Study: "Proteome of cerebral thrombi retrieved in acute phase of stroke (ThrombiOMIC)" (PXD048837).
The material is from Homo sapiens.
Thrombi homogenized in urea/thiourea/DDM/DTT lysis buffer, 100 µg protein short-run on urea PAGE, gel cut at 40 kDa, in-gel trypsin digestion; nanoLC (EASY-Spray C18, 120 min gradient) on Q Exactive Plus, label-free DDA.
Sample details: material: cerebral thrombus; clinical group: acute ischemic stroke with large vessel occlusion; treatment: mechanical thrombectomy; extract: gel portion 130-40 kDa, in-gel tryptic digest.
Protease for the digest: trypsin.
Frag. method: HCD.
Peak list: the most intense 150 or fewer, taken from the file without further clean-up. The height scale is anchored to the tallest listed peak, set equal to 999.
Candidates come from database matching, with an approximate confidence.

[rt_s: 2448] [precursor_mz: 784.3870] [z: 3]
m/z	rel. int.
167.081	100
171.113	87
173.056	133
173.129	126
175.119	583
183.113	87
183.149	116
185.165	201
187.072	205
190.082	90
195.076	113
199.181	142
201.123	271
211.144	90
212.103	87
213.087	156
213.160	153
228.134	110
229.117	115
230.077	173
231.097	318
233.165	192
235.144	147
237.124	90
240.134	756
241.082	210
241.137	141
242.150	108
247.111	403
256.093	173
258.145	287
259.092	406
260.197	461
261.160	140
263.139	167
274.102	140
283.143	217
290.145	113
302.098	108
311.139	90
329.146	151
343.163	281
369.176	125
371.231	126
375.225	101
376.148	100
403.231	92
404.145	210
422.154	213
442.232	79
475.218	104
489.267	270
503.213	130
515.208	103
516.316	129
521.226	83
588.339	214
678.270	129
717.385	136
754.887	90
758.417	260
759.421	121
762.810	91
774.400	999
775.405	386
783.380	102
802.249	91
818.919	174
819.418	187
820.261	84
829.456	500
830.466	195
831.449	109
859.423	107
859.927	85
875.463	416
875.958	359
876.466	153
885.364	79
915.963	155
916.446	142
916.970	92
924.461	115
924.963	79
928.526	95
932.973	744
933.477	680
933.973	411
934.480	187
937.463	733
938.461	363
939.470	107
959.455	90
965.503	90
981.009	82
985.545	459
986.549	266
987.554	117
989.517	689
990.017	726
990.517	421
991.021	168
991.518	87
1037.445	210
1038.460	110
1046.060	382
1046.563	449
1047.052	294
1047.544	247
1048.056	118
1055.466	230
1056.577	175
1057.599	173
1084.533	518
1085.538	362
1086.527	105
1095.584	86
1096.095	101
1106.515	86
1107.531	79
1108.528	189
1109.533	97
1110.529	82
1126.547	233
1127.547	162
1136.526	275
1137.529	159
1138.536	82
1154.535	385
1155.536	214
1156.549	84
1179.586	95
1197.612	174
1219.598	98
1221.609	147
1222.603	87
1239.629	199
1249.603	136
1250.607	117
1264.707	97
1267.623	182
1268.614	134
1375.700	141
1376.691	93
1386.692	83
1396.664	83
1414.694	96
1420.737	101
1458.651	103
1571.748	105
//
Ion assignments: 260.20 -> y2; 375.23 -> y3; 489.27 -> y4; 588.34 -> y5; 717.39 -> y6; 774.40 -> y7; 937.46 -> y8; 1084.53 -> y9; 1197.61 -> y10; 859.42 -> y15^2; 915.96 -> y16^2; 965.50 -> y17^2; 259.09 -> b2; 422.15 -> b3; 521.23 -> b4; 885.36 -> b7; 1055.47 -> b9; 1154.54 -> b10; 1267.62 -> b11; 1414.69 -> b12; 241.08 -> b2-H2O; 404.15 -> b3-H2O; 503.21 -> b4-H2O; 1037.45 -> b9-H2O; 1136.53 -> b10-H2O; 1249.60 -> b11-H2O; 1396.66 -> b12-H2O; 231.10 -> a2; 1126.55 -> a10; 1239.63 -> a11; 1386.69 -> a12; 329.15 -> int(VND); 343.16 -> int(EVN); 442.23 -> int(VNDI); 775.41 -> y7 13C; 859.93 -> y15^2 13C; 938.46 -> y8 13C; 939.47 -> y8 13C2; 1085.54 -> y9 13C; 1127.55 -> a10 13C; 1137.53 -> b10-H2O 13C; 1138.54 -> b10-H2O 13C2; 1155.54 -> b10 13C; 1156.55 -> b10 13C2; 1250.61 -> b11-H2O 13C
Best candidate: EEYVLNDIGVIFYGEVNDIK with a sodium ion in place of a proton (+21.982 Da); the site is not settled 0.90
Protein's organism: Homo sapiens; Precursor neutral mass: 2350.139 Da